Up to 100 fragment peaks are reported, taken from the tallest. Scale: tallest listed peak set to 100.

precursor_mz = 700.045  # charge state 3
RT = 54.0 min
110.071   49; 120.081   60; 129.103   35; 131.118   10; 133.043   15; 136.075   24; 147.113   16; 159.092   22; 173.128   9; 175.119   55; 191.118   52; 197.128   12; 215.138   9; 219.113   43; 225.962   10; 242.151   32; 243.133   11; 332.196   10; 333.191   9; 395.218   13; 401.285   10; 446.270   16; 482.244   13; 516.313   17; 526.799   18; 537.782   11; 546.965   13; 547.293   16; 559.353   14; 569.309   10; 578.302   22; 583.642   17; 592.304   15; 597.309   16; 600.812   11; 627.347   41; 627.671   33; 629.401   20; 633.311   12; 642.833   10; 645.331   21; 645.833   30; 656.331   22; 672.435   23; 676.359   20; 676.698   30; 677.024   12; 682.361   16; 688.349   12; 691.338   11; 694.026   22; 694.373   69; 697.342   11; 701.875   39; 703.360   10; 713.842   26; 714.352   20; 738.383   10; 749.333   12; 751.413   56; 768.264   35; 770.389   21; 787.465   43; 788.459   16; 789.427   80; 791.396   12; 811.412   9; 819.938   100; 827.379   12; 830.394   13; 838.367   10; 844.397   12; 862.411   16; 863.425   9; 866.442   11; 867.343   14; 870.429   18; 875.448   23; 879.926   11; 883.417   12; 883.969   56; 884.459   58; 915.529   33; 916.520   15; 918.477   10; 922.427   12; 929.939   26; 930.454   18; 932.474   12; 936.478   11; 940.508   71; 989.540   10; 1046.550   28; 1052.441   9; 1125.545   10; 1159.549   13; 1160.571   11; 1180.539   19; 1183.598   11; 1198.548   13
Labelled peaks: nothing assigned
Putative peptide: unassigned
Measured neutral mass: 2097.113 Da

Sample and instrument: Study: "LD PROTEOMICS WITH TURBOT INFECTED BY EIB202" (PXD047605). Species: Scophthalmus maximus. Conditions of this sample: material: liver lipid droplets; time: 48 hours post-injection; treatment: PBS injection (control). The enzyme used for digestion was trypsin. Peptides were fragmented with HCD and the spectra were recorded on Q Exactive HF.